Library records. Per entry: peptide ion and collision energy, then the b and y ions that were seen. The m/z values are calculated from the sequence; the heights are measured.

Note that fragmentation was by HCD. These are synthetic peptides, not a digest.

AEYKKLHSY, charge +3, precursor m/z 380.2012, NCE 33
182.081,100 "y(1)"
201.087,35 "b(2)"
269.113,78 "y(2)"
388.227,40 "y(6)(2+)"
406.172,82 "y(3)"
435.745,6 "b(7)(2+)"
469.758,32 "y(7)(2+)"
519.256,22 "y(4)"
534.280,8 "y(8)(2+)"
647.351,67 "y(5)"
775.446,51 "y(6)"

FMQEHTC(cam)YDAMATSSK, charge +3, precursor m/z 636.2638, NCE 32
147.113,28 "y(1)"
234.145,51 "y(2)"
279.116,29 "b(2)"
321.177,69 "y(3)"
407.175,6 "b(3)"
422.225,67 "y(4)"
467.681,9 "b(7)(2+)"
493.262,100 "y(5)"
606.726,22 "b(9)(2+)"
624.302,76 "y(6)"
673.276,8 "b(5)"
686.287,58 "y(12)(2+)"
695.339,72 "y(7)"
750.808,16 "y(13)(2+)"
774.324,13 "b(6)"
810.366,65 "y(8)"
814.838,37 "y(14)(2+)"
880.358,84 "y(15)(2+)"
934.355,34 "b(7)"
973.430,41 "y(9)"
1133.460,42 "y(10)"
1212.445,16 "b(9)"
1234.508,42 "y(11)"
1283.482,16 "b(10)"
1371.567,10 "y(12)"
1500.609,3 "y(13)"

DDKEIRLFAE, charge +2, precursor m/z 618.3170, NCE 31
148.060,38 "y(1)"
219.098,33 "y(2)"
231.061,6 "b(2)"
359.156,8 "b(3)"
366.166,6 "y(3)"
379.196,10 "b(6)(2+)"
488.199,23 "b(4)"
503.290,51 "y(8)(2+)"
509.272,20 "b(8)(2+)"
544.790,15 "b(9)(2+)"
560.803,39 "y(9)(2+)"
601.283,6 "b(5)"
635.351,37 "y(5)"
748.435,76 "y(6)"
757.384,10 "b(6)"
870.468,8 "b(7)"
877.478,100 "y(7)"
1005.573,11 "y(8)"
1017.536,15 "b(8)"
1088.573,9 "b(9)"

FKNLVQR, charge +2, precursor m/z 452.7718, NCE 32
175.119,18 "y(1)"
276.171,8 "b(2)"
303.178,5 "y(2)"
379.238,13 "y(6)(2+)"
390.214,4 "b(3)"
402.246,14 "y(3)"
515.330,20 "y(4)"
629.373,100 "y(5)"
757.468,7 "y(6)"

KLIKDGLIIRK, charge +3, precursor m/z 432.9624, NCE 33
147.113,5 "y(1)"
242.186,15 "b(2)"
265.195,12 "y(4)(2+)"
299.700,3 "b(5)(2+)"
303.214,15 "y(2)"
350.247,8 "y(6)(2+)"
355.270,11 "b(3)"
407.761,17 "y(7)(2+)"
416.298,95 "y(3)"
471.808,63 "y(8)(2+)"
528.350,34 "y(9)(2+)"
529.382,97 "y(4)"
575.887,5 "b(10)(2+)"
584.892,40 "y(10)(2+)"
642.466,11 "y(5)"
655.414,5 "b(6)"
699.488,52 "y(6)"
768.498,11 "b(7)"
814.515,100 "y(7)"
942.609,38 "y(8)"

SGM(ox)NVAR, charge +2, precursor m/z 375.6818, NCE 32
145.061,16 "b(2)"
175.119,34 "y(1)"
246.156,59 "y(2)"
292.096,9 "b(3)"
303.655,6 "y(5)(2+)"
345.224,31 "y(3)"
406.139,2 "b(4)"
459.267,100 "y(4)"
606.303,11 "y(5)"
663.324,6 "y(6)"

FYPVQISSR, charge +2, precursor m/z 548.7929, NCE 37
175.119,8 "y(1)"
262.151,3 "y(2)"
311.139,4 "b(2)"
349.183,11 "y(3)"
393.727,17 "y(7)(2+)"
462.267,21 "y(4)"
475.259,2 "y(8)(2+)"
590.326,65 "y(5)"
689.394,29 "y(6)"
786.447,100 "y(7)"
949.510,3 "y(8)"

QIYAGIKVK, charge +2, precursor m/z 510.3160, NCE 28
147.113,28 "y(1)"
242.150,17 "b(2)"
246.181,9 "y(2)"
308.213,4 "y(6)(2+)"
374.276,15 "y(3)"
389.745,20 "y(7)(2+)"
405.213,7 "b(3)"
437.263,4 "b(8)(2+)"
487.360,6 "y(4)"
544.382,43 "y(5)"
615.419,44 "y(6)"
646.356,19 "b(6)"
778.482,100 "y(7)"
873.519,6 "b(8)"

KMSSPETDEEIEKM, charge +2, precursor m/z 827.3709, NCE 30
150.058,6 "y(1)"
260.143,25 "b(2)"
278.153,100 "y(2)"
347.175,17 "b(3)"
407.196,36 "y(3)"
434.207,25 "b(4)"
503.213,3 "b(9)(2+)"
520.280,14 "y(4)"
567.735,8 "b(10)(2+)"
610.771,8 "y(10)(2+)"
624.277,3 "b(11)(2+)"
649.323,11 "y(5)"
660.302,11 "b(6)"
752.845,3 "b(13)(2+)"
778.365,17 "y(6)"
876.377,22 "b(8)"
893.392,8 "y(7)"
994.440,8 "y(8)"
1005.419,17 "b(9)"
1123.482,3 "y(9)"
1134.462,53 "b(10)"
1220.535,42 "y(10)"
1247.546,36 "b(11)"
1307.567,8 "y(11)"
1376.589,33 "b(12)"
1394.599,19 "y(12)"

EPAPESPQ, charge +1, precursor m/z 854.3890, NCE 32
147.076,9 "y(1)"
227.103,20 "b(2)"
244.129,100 "y(2)"
298.140,10 "b(3)"
331.161,37 "y(3)"
395.193,4 "b(4)"
557.257,38 "y(5)"
611.267,8 "b(6)"
628.294,5 "y(6)"